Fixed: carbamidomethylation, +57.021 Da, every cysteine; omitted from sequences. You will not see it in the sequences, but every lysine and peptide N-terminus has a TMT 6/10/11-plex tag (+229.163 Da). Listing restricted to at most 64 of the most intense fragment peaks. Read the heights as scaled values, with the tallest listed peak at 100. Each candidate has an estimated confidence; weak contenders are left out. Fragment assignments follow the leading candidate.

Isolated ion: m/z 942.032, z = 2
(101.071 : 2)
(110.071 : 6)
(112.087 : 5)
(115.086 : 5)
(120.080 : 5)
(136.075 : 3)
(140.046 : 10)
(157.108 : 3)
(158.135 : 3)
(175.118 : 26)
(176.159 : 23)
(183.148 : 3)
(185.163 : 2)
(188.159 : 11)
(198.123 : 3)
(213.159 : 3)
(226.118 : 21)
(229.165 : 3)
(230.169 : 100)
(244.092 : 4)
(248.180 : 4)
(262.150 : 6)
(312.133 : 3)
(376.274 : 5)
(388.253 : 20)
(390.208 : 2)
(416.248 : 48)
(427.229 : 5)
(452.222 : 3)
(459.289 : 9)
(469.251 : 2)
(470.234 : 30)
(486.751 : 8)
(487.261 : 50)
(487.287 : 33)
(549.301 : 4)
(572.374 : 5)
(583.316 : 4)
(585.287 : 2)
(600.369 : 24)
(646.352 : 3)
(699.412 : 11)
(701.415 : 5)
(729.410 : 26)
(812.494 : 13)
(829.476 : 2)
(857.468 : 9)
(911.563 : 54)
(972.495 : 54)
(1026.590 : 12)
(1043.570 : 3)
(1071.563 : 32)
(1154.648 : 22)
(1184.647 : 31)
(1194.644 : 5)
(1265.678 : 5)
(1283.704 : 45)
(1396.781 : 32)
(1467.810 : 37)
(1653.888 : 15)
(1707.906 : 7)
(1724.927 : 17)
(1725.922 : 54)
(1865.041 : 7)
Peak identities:
mz,ion
175.118,y1
262.150,y2
390.208,y3
487.261,y4
699.412,y6
812.494,y7
911.563,y8
1026.590,y9
1154.648,y10
1467.810,y13
416.248,b1
487.287,b2
600.369,b3
729.410,b4
857.468,b5
972.495,b6
1071.563,b7
1184.647,b8
1283.704,b9
157.108,y1-18
469.251,y4-18
470.234,y4-17
583.316,y5-17
1265.678,y11-18
388.253,a1
459.289,a2
572.374,a3
701.415,a4
829.476,a5
1043.570,a7
185.163,internal VL-28
198.123,internal PQ-28
213.159,internal VL
226.118,internal PQ
244.092,internal QD
101.071,Imm-Q
112.087,Imm-R-17
230.169,cleaved tag
Best hit: WALEQDVLVIPQSR
Certainty: 99%
Modifications: only the fixed ones
Explained intensity: 76%
Source protein: NADP-dependent oxidoreductase domain-containing protein (NEMVEDRAFT_v1g70665, A7RPK2)
Protein positions: 110-123
Species: Nematostella vectensis
Order not fixed by the main ion series: none

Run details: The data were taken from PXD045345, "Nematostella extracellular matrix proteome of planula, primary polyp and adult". In terms of species, the sample is from Nematostella vectensis. Sample conditions: material: decellularized mesoglea (extracellular matrix). Enzyme used for proteolysis: trypsin. Note that the instrument was Q Exactive.